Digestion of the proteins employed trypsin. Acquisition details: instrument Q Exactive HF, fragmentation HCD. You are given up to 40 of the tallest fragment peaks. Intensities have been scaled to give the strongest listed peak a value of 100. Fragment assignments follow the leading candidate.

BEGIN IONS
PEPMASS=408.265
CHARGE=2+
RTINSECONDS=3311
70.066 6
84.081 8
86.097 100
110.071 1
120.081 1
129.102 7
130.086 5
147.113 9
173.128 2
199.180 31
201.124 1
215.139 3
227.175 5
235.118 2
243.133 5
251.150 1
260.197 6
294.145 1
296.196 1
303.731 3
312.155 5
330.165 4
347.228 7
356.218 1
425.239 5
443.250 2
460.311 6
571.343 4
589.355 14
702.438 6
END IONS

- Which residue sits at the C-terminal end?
  K (lysine).

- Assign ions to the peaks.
  immonium K-NH3 (84.08), immonium L/I (86.10), y1-H2O (129.10), y1-NH3 (130.09), y1 (147.11), int(LS-CO) (173.13), a2 (199.18), int(LS) (201.12), int(LE-CO) (215.14), b2 (227.18), int(LE) (243.13), y2 (260.20), int(ELS-H2O) (312.16), int(ELS) (330.17), y3 (347.23), b3 (356.22), int(LELS) (443.25), y4 (460.31), y5-H2O (571.34), y5 (589.36), y6 (702.44)

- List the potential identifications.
  LLELSIK - 99%

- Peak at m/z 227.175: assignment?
  The identity of the m/z 227.175 peak is b2: the first 2 residues (LL), charge 1+.